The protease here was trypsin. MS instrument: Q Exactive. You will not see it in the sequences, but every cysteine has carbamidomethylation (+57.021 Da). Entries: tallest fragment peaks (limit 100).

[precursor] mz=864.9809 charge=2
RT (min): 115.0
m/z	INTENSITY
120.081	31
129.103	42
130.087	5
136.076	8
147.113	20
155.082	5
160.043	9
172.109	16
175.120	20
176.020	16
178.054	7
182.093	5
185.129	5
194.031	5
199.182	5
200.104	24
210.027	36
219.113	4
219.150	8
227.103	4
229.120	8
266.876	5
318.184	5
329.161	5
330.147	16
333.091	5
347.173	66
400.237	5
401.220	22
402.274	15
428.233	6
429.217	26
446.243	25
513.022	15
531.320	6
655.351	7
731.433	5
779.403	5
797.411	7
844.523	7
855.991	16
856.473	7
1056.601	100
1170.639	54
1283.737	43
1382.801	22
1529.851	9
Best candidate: QAFVLNPDLTVEAALK (95%)
Molecular formula: C79H129N19O24
Calculated monoisotopic mass: 1727.9458 Da
Bonds covered: 10 of 15
Precursor neutral mass: 1727.947 Da
Order taken from the database: Q1-A2, P7-D8, T10-V11, A13-L15
Fragment ions: 120.081 [immonium F] | 129.103 [y1-H2O] | 130.087 [y1-NH3] | 147.113 [y1] | 172.109 [a2] | 182.093 [b2-H2O] | 185.129 [internal AL] | 200.104 [b2] | 219.113 [internal AF] | 229.120 [internal DL] | 318.184 [internal AFV] | 329.161 [b3-H2O] | 330.147 [b3-NH3] | 347.173 [b3] | 402.274 [y4] | 428.233 [b4-H2O] | 429.217 [b4-NH3] | 446.243 [b4] | 531.320 [y5] | 655.351 [b6-H2O] | 731.433 [y7] | 844.523 [y8] | 855.991 [p-H2O^2] | 856.473 [p-NH3^2] | 1056.601 [y10] | 1170.639 [y11] | 1283.737 [y12] | 1382.801 [y13] | 1529.851 [y14]